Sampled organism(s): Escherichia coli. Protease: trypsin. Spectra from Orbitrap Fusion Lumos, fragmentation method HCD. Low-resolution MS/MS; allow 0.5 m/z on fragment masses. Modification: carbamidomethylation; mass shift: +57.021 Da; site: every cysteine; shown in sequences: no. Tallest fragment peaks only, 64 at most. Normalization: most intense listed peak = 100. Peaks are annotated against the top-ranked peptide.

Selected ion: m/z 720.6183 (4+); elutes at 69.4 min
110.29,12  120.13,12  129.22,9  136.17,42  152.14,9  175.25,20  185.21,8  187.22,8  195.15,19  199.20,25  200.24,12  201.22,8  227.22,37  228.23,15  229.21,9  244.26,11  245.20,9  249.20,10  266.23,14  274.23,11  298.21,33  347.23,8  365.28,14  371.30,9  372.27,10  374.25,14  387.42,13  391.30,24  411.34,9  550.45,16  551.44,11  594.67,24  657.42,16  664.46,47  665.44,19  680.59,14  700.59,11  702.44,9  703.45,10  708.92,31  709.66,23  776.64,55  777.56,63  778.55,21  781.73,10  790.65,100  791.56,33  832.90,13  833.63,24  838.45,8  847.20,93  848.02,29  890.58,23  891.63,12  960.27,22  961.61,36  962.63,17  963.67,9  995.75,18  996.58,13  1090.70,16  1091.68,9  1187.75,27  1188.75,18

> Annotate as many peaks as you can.
Y immonium 136.17, y1 175.25, b2 195.15, b3 266.23, y2 274.23, b4-H2O 347.23, b4 365.28, y3 387.42, y4 550.45, y5 664.46, y5 iso1 665.44, b12++ 680.59, b13++ 708.92, y6 777.56, y6 iso1 778.55, b14++ 790.65, b15++ 847.20, y7 890.58, y7 iso1 891.63, b17++ 960.27, y8 961.61, y8 iso1 962.63, b18++ 995.75, y9 1090.70, y9 iso1 1091.68, y10 1187.75, y10 iso1 1188.75

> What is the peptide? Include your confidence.
HGAVSVMQYRDDGYLPEALLNYLVR, 0.99

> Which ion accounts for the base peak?
The annotation at m/z 790.65 is b14++, which stands for the first 14 residues (HGAVSVMQYRDDGY), charge 2+.

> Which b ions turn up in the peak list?
b2, b3, b4, b12, b13, b14, b15, b17 and b18.

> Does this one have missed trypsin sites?
Total missed: 1 (after R10).